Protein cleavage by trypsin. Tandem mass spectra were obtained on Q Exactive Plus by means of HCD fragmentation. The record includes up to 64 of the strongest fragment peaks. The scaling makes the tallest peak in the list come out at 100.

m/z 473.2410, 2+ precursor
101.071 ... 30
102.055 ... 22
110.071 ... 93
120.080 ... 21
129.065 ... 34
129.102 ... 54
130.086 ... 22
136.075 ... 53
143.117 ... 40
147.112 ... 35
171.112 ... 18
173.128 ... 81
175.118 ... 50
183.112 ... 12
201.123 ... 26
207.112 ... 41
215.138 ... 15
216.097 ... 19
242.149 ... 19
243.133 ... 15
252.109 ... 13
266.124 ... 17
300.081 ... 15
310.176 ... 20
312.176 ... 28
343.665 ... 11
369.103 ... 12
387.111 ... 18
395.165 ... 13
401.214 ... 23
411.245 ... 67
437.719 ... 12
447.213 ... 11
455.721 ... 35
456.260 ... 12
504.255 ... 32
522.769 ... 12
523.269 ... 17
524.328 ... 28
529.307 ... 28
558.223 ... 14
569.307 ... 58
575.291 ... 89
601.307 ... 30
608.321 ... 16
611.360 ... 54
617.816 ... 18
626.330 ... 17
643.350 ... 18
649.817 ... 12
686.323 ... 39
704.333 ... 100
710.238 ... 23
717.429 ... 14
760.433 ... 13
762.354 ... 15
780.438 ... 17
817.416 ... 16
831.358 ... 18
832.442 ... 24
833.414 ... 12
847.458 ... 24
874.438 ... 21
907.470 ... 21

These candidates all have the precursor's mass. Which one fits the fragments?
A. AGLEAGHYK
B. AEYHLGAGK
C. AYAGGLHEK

The peptide is AGLEAGHYK (A).

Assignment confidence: 99%
Matched peaks:
y(1) +K	147.112
y(2) +Y	310.176
y(4) +GH	504.255
y(5) +A	575.291
y(6) +E	704.333
y(7) +L	817.416
y(8) +G	874.438
y(8)++	437.719
b(2) +AG	129.065
b(3) +L	242.149
y(1)-H2O	129.102
y(1)-NH3	130.086
y(6)-H2O	686.323
y(6)-H2O++	343.665
a(2)	101.071
int(AGH)	266.124
int(EAGH)	395.165
imm E	102.055
imm H	110.071
imm Y	136.075